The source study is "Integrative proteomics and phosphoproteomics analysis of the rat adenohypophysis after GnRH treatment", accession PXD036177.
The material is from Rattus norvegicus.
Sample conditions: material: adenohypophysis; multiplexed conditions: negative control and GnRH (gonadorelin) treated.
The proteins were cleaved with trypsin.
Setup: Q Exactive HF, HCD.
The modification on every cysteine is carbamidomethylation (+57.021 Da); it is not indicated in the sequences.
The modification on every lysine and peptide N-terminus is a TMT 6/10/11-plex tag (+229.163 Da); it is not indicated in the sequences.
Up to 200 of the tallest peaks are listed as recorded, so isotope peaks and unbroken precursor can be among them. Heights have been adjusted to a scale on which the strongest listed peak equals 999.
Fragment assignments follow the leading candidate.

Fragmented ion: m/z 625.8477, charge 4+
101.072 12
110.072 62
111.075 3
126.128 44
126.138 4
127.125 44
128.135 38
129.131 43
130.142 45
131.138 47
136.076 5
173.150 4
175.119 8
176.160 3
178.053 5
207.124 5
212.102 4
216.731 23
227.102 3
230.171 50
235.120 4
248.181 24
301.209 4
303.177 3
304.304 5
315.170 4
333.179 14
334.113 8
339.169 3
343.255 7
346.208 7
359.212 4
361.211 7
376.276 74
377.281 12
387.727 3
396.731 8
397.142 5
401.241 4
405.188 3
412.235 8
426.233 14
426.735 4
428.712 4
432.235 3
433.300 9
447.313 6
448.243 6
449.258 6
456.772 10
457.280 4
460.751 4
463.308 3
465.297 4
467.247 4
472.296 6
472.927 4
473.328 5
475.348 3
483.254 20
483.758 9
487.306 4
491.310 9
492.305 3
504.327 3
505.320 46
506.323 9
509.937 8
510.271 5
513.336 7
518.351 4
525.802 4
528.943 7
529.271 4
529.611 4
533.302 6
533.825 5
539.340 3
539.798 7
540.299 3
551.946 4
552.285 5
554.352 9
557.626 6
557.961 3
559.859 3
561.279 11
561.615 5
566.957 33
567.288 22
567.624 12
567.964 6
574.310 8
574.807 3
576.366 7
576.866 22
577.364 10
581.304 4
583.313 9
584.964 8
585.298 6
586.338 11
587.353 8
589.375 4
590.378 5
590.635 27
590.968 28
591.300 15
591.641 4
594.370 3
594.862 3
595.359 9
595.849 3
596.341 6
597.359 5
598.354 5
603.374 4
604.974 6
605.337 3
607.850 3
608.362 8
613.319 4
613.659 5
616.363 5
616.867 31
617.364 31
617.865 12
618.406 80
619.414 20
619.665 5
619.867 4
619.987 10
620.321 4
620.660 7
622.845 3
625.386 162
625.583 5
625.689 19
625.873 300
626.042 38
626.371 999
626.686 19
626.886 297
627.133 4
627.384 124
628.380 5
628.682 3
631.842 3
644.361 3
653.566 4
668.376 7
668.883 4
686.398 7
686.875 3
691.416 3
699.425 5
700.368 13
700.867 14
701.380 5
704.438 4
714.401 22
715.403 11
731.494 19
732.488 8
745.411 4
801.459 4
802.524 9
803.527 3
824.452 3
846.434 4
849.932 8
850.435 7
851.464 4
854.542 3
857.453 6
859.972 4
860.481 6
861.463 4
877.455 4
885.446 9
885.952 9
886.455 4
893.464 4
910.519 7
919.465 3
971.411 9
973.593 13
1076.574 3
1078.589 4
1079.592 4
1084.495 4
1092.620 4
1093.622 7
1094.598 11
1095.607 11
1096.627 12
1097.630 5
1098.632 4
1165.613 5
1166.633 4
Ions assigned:
376.276	y1
505.320	y2
618.406	y3
731.494	y4
802.524	y5
973.593	y7
487.306	y7++
619.867	y9++
668.376	y10++
596.341	y14+++
359.212	b1
472.296	b2
586.338	b3
714.401	b4
851.464	b5
426.233	b5++
483.254	b6++
1078.589	b7
539.798	b7++
1165.613	b8
583.313	b8++
631.842	b9++
700.368	b10++
467.247	b10+++
509.937	b11+++
528.943	b12+++
849.932	b13++
566.957	b13+++
885.446	b14++
590.635	b14+++
574.310	b8-H2O++
207.124	internal-PH-CO
235.120	internal-PH
315.170	internal-NIS
101.072	imm(Q)
110.072	imm(H)
230.171	intact tag
126.128	tag reporter
127.125	tag reporter
128.135	tag reporter
129.131	tag reporter
130.142	tag reporter
131.138	tag reporter
111.075	imm(H) iso1
377.281	y1 iso1
426.735	b5++ iso1
483.758	b6++ iso1
506.323	y2 iso1
510.271	b11+++ iso1
540.299	b7++ iso1
567.288	b13+++ iso1
567.624	b13+++ iso2
567.964	b13+++ iso3
574.807	b8-H2O++ iso1
590.968	b14+++ iso1
591.300	b14+++ iso2
619.414	y3 iso1
668.883	y10++ iso1
700.867	b10++ iso1
715.403	b4 iso1
803.527	y5 iso1
850.435	b13++ iso1
885.952	b14++ iso1
886.455	b14++ iso2
1079.592	b7 iso1
Proposed sequence: EINQHNISPHQGNAILEK, probability 99%
Calculated mass: 2499.3600 Da; Precursor mass error: +0.7 ppm; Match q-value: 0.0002; Neutral mass: 2499.362 Da; Residues whose order the peaks leave open: none
Likely interfering peptide: NPLHTLSYDSSEQR/3 at m/z 625.99, with y1 175.119, y2 303.177, b3 554.352, b4 691.416, y8 971.411, y9 1084.495